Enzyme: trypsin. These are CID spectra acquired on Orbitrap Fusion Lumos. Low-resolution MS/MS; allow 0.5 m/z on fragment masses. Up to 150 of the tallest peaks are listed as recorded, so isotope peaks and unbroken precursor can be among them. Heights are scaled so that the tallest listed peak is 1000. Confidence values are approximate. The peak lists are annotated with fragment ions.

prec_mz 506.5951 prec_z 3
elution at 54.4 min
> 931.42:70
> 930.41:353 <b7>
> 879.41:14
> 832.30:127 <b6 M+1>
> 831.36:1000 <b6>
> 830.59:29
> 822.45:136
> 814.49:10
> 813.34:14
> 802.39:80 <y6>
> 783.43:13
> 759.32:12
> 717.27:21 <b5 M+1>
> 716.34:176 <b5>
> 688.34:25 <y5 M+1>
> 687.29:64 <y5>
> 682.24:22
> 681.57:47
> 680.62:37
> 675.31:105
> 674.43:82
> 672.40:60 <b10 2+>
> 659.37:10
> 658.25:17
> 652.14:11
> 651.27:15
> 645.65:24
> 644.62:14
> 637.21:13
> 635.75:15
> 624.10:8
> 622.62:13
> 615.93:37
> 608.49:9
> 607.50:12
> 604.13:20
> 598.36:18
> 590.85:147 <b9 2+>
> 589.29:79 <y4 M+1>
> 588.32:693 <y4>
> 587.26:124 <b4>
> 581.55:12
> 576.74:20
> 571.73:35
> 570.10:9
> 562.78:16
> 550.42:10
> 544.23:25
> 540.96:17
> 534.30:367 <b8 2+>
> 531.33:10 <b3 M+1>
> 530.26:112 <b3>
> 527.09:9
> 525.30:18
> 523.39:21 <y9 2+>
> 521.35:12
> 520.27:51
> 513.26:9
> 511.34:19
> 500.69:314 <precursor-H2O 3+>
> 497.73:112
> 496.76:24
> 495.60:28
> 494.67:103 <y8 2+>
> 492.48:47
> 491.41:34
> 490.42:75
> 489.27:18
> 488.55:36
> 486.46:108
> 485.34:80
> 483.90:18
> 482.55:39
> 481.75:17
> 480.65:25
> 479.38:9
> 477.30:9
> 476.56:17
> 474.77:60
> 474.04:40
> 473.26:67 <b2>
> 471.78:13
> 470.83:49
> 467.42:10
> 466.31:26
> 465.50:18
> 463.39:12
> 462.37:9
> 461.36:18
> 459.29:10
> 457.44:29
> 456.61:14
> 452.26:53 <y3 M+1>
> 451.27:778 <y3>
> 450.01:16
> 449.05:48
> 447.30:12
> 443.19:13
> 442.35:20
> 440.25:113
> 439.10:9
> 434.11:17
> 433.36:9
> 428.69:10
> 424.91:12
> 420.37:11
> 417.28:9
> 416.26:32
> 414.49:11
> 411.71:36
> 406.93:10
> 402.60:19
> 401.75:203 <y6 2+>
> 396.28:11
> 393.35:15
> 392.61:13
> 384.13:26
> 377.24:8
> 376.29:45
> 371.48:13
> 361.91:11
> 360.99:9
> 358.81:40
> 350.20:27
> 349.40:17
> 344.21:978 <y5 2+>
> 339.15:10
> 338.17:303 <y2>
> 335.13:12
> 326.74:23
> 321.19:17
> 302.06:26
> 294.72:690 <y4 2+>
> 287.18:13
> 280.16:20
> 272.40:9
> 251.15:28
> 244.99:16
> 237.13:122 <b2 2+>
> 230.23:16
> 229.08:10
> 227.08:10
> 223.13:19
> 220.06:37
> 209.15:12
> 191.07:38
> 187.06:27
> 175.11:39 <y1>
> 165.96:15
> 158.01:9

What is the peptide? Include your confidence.
(+229.16)-GWGGEDVHLYR (prob. 99%)

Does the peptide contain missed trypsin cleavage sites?
None were missed.

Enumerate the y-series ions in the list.
y1, y2, y3, y4, y5, y6, y8 and y9.

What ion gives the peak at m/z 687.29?
What appears at m/z 687.29 is y5, namely the last 5 residues (VHLYR), charge 1+.